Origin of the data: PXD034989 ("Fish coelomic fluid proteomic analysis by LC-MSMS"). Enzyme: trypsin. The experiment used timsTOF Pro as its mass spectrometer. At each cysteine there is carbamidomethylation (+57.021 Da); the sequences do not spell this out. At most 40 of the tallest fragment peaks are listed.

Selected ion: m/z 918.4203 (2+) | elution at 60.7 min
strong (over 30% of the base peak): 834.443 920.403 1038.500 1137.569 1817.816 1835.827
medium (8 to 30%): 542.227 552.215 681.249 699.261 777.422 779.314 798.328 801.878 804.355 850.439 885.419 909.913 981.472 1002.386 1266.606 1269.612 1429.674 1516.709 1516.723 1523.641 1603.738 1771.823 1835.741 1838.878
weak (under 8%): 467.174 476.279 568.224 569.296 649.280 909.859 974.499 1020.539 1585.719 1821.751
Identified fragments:
mz,ion
476.279,y4
777.422,y7
834.443,y8
981.472,y9
1038.500,y10
1137.569,y11
569.296,y11^2+
1266.606,y12
1429.674,y13
1516.709,y14
1603.738,y15
699.261,b6
798.328,b7
1002.386,b9
974.499,y10-CH4SO
1585.719,y15-H2O
552.215,b5-H2O
681.249,b6-H2O
909.913,precursor-NH3^2+
1835.827,precursor
467.174,SSYE internal
Possible sequences:
1) MTSSYEVGM(+15.99)GPFGSITR | firm
Molecular formula: C78H122N20O27S2
Theoretical neutral mass: 1834.8230 Da
Error: +1.7 ppm
Matched intensity: 66%
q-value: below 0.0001
Precursor neutral mass: 1834.826 Da
Residues the ladder does not order: M1-T2, P11-G13, S14-R17